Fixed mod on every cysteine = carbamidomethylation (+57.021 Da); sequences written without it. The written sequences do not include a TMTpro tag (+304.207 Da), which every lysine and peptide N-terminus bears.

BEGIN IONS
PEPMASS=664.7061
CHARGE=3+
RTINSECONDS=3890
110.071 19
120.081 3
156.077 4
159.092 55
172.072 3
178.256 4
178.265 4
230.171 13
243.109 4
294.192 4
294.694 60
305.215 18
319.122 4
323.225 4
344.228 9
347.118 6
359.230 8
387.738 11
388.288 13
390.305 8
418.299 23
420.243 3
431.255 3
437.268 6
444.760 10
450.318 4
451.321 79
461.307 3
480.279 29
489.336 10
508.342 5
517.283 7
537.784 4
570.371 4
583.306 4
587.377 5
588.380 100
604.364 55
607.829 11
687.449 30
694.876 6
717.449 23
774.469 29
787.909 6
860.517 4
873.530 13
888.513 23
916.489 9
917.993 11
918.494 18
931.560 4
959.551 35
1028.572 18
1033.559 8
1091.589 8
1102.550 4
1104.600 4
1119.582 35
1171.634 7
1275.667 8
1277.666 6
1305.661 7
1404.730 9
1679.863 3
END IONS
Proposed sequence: IADLGNACWVHK [99%]
Modifications: only the fixed ones; Mass error: +2.8 ppm; Intensity explained: 77%; Backbone bonds with an ion: 11 of 11; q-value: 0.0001; Precursor neutral mass: 1991.096 Da; Residues whose order the peaks leave open: none
Fragment assignments: y1 (451.321), y2 (588.380), y2 2+ (294.694), y3 (687.449), y3 2+ (344.228), y4 (873.530), y4 2+ (437.268), y5 (1033.559), y5 2+ (517.283), y6 (1104.600), y8 (1275.667), y9 2+ (694.876), y11 2+ (787.909), b1 (418.299), b2 (489.336), b3 (604.364), b4 (717.449), b5 (774.469), b6 (888.513), b7 (959.551), b8 (1119.582), b9 (1305.661), b10 (1404.730), y2-H2O (570.371), b8-NH3 (1102.550), a1 (390.305), a6 (860.517), a7 (931.560), a8 (1091.589), a9 (1277.666), internal GN (172.072), internal GNA (243.109), internal CW-CO (319.122), internal CW (347.118), Imm-H (110.071), Imm-W (159.092), whole tag (305.215)

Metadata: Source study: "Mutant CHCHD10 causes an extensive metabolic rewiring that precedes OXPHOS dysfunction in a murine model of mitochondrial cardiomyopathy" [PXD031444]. In terms of species, the sample is from Mus musculus. Conditions of this sample: material: heart. Proteolytic enzyme: trypsin. How were the spectra acquired? On Orbitrap Fusion Lumos, using HCD.